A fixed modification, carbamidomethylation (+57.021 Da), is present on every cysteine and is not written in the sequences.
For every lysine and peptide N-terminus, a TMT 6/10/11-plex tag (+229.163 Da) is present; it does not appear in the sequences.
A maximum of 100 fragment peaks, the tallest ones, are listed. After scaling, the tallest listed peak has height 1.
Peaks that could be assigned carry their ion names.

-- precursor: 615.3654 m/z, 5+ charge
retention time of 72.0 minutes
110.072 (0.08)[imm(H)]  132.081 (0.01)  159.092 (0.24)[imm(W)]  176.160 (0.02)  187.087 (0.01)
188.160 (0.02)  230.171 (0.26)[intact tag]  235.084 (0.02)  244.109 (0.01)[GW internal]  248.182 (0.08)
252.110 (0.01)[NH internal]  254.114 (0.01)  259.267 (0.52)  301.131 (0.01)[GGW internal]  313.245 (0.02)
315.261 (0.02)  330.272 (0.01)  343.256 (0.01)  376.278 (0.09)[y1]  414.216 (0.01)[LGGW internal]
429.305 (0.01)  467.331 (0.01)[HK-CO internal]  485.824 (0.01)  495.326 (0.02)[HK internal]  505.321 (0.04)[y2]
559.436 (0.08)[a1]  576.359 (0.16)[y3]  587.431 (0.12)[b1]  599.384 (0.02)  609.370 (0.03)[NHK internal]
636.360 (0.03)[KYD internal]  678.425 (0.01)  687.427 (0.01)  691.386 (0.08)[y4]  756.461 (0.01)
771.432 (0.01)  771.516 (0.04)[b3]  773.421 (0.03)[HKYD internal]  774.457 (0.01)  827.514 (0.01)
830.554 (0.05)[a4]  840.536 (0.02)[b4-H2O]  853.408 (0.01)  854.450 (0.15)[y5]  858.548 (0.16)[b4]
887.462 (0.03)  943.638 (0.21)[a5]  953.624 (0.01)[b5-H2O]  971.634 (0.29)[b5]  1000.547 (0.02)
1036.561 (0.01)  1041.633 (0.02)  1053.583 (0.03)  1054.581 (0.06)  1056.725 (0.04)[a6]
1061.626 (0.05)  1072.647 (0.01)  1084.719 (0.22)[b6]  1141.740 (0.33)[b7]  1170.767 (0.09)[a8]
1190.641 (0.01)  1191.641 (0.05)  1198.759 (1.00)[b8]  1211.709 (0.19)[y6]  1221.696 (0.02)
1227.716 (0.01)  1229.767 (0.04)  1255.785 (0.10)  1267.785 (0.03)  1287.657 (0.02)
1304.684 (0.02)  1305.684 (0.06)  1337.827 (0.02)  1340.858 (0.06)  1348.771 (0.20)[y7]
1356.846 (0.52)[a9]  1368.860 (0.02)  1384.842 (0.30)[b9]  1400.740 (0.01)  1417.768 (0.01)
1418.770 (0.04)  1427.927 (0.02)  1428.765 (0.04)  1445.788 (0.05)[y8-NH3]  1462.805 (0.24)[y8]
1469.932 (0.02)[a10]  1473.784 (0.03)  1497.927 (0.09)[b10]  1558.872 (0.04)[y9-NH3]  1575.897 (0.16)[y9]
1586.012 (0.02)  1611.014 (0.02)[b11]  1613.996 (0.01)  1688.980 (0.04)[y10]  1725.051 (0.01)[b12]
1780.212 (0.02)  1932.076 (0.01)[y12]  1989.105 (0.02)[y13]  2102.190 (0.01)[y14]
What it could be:
#1 KPSSILGGWIINHKYDAEK (prob. 99%)
Modifications: only the fixed ones
Molecular formula: C131[13C]16H234N30[15N]4O36
Monoisotopic mass: 3071.7943 Da
Precursor mass error: -1.2 ppm
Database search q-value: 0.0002
Organism: Bacillus subtilis
Precursor neutral mass: 3071.791 Da

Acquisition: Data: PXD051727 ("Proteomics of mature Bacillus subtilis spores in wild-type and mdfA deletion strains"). Species sampled: Bacillus subtilis PY79. Sample details: strain: PY79; material: mature spores; extract: high pH reversed-phase peptide fraction; fraction: 8. Digestion enzyme: trypsin. Instrument of acquisition: Orbitrap Fusion.